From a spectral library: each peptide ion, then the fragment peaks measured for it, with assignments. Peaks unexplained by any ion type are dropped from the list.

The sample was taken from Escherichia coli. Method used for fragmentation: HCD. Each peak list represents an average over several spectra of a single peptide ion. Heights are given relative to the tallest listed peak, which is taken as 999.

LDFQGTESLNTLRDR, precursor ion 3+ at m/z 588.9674
131.08 160 GT-CO internal
159.08 112 GT internal
175.12 317 y1
197.13 98 TL-H2O internal
201.12 180 a2
215.14 55 TL internal
228.14 117 LN internal
229.12 231 b2
276.14 121 FQ internal
487.77 134 y8^2
552.30 80 y9^2
602.82 106 y10^2
622.33 82 y11-H2O^2
631.33 999 y11^2
686.36 78 y12-H2O^2
686.85 316 y12-NH3^2
695.36 293 y12^2
757.40 65 y6-NH3
768.90 459 y13^2
817.90 65 y14-NH3^2
826.41 345 y14^2
Confidence in the match: near certain

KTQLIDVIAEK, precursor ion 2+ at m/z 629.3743
101.07 73 Q immonium
101.11 106 a1
102.06 97 E immonium
129.10 999 y1-H2O
130.09 162 y1-NH3
147.11 359 y1
212.14 85 b2-H2O
230.11 90 TQ internal
230.15 88 b2
258.14 141 y2-H2O
276.15 145 y2
343.20 65 TQL internal
347.19 247 y3
460.28 107 y4
559.35 120 y5
584.37 73 b5
620.37 91 p-H2O^2
620.87 132 p-NH3^2
674.37 148 y6
699.40 89 b6
787.46 175 y7
798.47 151 b7
900.54 169 y8
911.56 94 b8
982.59 65 b9
1011.57 75 y9-NH3
1028.60 161 y9
1111.64 75 b10
1129.65 256 y10
Confidence in the match: near certain

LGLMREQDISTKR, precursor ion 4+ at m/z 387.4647
143.12 757 a2
171.11 216 b2
175.12 338 y1
246.15 150 y4^2
302.70 270 y5^2
404.26 226 y3
478.59 187 y12^3
491.30 999 y4
566.81 116 y9^2
604.39 158 y5
623.82 137 y10-NH3^2
632.33 730 y10^2
719.41 105 y6
Confidence in the match: near certain